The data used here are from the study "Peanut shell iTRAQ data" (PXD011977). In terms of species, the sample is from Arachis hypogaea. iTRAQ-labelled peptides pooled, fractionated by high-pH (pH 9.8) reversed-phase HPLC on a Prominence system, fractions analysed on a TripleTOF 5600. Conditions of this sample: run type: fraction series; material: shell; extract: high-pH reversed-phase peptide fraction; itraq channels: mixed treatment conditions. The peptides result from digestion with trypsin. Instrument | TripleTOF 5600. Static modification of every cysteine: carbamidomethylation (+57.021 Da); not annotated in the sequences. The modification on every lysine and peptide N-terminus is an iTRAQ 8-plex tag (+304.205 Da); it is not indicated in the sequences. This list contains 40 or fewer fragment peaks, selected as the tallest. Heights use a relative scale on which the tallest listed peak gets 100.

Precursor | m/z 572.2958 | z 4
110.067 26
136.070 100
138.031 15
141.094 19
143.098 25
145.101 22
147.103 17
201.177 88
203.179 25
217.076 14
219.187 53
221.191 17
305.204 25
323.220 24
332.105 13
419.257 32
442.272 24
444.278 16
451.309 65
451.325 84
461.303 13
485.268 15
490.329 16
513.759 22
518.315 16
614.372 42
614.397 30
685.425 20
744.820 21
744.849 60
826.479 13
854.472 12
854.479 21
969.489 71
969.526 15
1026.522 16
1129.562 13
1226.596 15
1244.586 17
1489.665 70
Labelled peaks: y1 451.325, b5 969.489, y2 614.372, b6++ 513.759, b10++ 744.820, y3 685.425, b8 1244.586, b6 1026.522, b8-H2O 1226.596, b4 854.472
What it could be: {"RYTEN(+0.98)GMSEDLAYK": "firm, 98%"}
Modified residues: deamidation on N5
Calculated monoisotopic mass: 2285.1459 Da
Precursor mass error: +3.6 ppm
Bonds covered: 8 of 13
Stretches of unproven order: R1-E4, M7-S8, E9-D10